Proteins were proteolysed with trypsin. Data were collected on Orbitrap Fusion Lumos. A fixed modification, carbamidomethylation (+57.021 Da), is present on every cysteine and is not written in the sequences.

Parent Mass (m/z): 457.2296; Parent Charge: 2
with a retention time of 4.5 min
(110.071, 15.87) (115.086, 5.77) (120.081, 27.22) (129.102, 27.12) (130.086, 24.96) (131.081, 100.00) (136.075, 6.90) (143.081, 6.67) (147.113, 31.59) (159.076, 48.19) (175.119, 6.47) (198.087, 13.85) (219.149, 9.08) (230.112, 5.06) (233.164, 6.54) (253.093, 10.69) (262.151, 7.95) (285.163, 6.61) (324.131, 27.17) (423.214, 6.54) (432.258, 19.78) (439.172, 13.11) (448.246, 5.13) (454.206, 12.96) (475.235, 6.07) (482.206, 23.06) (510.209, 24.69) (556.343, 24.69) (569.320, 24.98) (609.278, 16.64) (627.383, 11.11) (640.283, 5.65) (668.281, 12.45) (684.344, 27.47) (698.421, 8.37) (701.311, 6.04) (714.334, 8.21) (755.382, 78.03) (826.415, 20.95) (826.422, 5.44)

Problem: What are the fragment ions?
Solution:
110.071: imm H
115.086: internal AA-CO
129.102: y1-H2O
130.086: y1-NH3
131.081: a2
143.081: internal AA
147.113: y1
159.076: b2
230.112: b3
253.093: internal DH
285.163: y4²⁺
324.131: internal ADH
423.214: internal HWV
432.258: y3
439.172: internal DHW
454.206: a5
482.206: b5
510.209: internal ADHW
569.320: y4
640.283: a6
668.281: b6
684.344: y5
755.382: y6
826.422: y7

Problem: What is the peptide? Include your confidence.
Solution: SAADHWVK
Chance of being right: 99%

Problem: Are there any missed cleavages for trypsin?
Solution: Count: 0.

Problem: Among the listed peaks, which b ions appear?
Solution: b2, b3, b5 and b6.